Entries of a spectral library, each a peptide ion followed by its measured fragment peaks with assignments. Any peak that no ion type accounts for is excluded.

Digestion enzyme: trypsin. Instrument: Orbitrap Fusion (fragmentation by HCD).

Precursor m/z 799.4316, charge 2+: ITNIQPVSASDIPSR
(175.119 6) y1;(187.144 6) a2;(197.128 4) b2-18;(200.139 16) NI-28 internal;(215.139 4) b2;
(216.098 9) TN internal;(228.134 8) NI internal;(242.149 5) IQ internal;(311.171 22) b3-18;(329.182 26) b3;
(356.193 5) NIQ internal;(359.203 16) y3;(414.271 20) a4;(442.233 4) PVSAS internal;(442.266 15) b4;
(457.240 9) y9-18^2+;(472.287 20) y4;(553.300 4) b5-17;(569.797 6) y11-18^2+;(570.326 6) b5;
(745.384 5) y7;(832.419 8) y8;(931.492 5) y9;(1028.536 100) y10;(1139.564 13) y11-17;
(1156.594 24) y11
Assignment confidence: 99%

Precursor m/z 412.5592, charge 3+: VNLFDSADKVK
(120.081 100) imm(F);(129.102 55) y1-18;(130.086 28) y1-17;(147.113 40) y1;(197.092 6) b2-17;
(214.119 15) b2;(246.181 16) y2;(310.176 6) b3-17;(374.275 7) y3;(414.234 7) ADKV internal;
(489.305 6) y4;(647.374 14) y6;(762.396 23) y7;(909.464 16) y8
Assignment confidence: 99%

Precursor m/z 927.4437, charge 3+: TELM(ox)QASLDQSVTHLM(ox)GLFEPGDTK
(120.081 29) imm(F);(129.102 30) y1-18;(147.112 17) y1;(201.124 17) SL internal;(203.102 24) a2;
(227.104 19) EP internal;(231.098 61) b2;(248.160 57) y2;(261.126 21) LM(ox) internal;(276.101 23) M(ox)Q internal;
(326.170 20) b3-18;(344.181 41) b3;(347.138 24) M(ox)QA internal;(473.206 21) b4-18;(491.216 20) b4;
(517.262 100) y5;(722.346 29) y13-18^2+;(879.921 21) y16-17^2+;(888.437 21) y16^2+;(921.444 38) p-18^3+;
(963.480 29) y9;(1002.488 30) y18^2+;(1046.005 45) y19^2+;(1046.510 79) y10-64;(1081.525 72) y20^2+;
(1110.509 21) y10;(1136.537 19) y21-18^2+;(1137.042 37) y21-17^2+;(1461.719 18) y13
Assignment confidence: 99%

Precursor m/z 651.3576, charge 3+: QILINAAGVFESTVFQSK
(120.081 100) imm(F);(129.102 32) y1-18;(130.086 12) y1-17;(147.112 24) y1;(157.097 10) GV internal;
(201.123 26) TV internal;(214.155 11) a2;(216.135 11) y2-18;(234.144 25) y2;(242.150 18) b2;
(249.123 19) FE-28 internal;(277.118 18) FE internal;(345.175 11) y3-17;(362.203 12) y3;(509.272 44) y4;
(528.264 11) y9-17^2+;(608.337 19) y5;(636.380 14) b6-17;(653.402 11) b6;(763.442 13) b8-18;
(764.431 18) b8-17;(781.458 19) b8;(796.421 50) y7;(880.521 10) b9;(925.459 17) y8;
(1072.530 36) y9
Assignment confidence: 99%

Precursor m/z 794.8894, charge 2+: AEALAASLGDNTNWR
(175.119 48) y1;(201.087 39) b2;(244.128 21) a3;(256.166 22) ALA internal;(272.124 82) b3;
(367.200 16) b4-18;(596.306 15) b7-18;(690.332 28) y5;(862.380 100) y7;(975.468 26) y8;
(1062.497 88) y9;(1133.527 59) y10;(1204.573 46) y11
Assignment confidence: 99%